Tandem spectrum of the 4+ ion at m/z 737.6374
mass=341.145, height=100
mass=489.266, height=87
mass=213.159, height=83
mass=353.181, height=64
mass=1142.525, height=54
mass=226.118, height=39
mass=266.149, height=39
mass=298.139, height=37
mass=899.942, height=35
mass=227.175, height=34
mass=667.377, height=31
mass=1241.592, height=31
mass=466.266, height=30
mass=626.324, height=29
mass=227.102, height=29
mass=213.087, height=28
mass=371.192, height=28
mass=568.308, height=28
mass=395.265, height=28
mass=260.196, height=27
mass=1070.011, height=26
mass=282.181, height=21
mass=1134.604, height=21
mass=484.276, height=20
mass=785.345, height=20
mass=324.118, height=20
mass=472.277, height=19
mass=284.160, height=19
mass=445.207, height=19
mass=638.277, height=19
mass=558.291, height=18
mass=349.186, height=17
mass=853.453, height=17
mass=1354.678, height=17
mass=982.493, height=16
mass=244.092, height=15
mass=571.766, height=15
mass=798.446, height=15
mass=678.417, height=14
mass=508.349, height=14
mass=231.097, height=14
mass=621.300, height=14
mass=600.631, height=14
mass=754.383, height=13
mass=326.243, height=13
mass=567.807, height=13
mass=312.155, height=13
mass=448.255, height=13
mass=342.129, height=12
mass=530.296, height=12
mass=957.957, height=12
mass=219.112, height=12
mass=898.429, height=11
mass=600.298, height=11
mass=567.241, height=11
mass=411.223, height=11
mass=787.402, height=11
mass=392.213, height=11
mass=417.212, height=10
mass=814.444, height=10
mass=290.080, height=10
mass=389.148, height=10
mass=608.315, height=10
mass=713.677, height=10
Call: VLLPSVSIPQDPEAFLVC(cam)EVQHPSGTK (confident)
Mods: carbamidomethylation on C18; Chemical formula: C132H211N33O41S; Calculated mass: 2946.5161 Da; Precursor mass error: +1.5 ppm; Share of listed intensity explained: 58%; Bonds covered: 13 of 26; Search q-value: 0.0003; Neutral mass: 2946.520 Da; Order not shown by the fragments: V1-L2, P4-I8, P9-D11, P12-F15, S24-K27
Identified fragments: b(2) at 213.16; int(PSV-H2O) at 266.15; int(PSV) at 284.16; int(PEA) at 298.14; int(DPE-H2O) at 324.12; b(3) at 326.24; int(PQD) at 341.15; int(DPE) at 342.13; int(PSVS) at 371.19; int(VC(cam)E) at 389.15; y(4) at 392.21; int(PEAF) at 445.21; int(PSVSI) at 484.28; y(5) at 489.27; int(PEAFL) at 558.29; int(PQDPE) at 567.24; y(10)²⁺ at 571.77; y(16)³⁺ at 600.30; y(16)³⁺ iso1 at 600.63; y(6)-H2O at 608.32; y(11)²⁺ at 621.30; y(6) at 626.32; int(PQDPEA) at 638.28; b(7)-H2O at 678.42; y(19)³⁺ at 713.68; y(7) at 754.38; y(8) at 853.45; y(16)²⁺ at 899.94; y(9) at 982.49; y(19)²⁺ at 1070.01; y(10) at 1142.53; y(11) at 1241.59; y(12) at 1354.68

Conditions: Peptides were generated by digestion with trypsin. Precursors were fragmented using HCD; instrument: Q Exactive.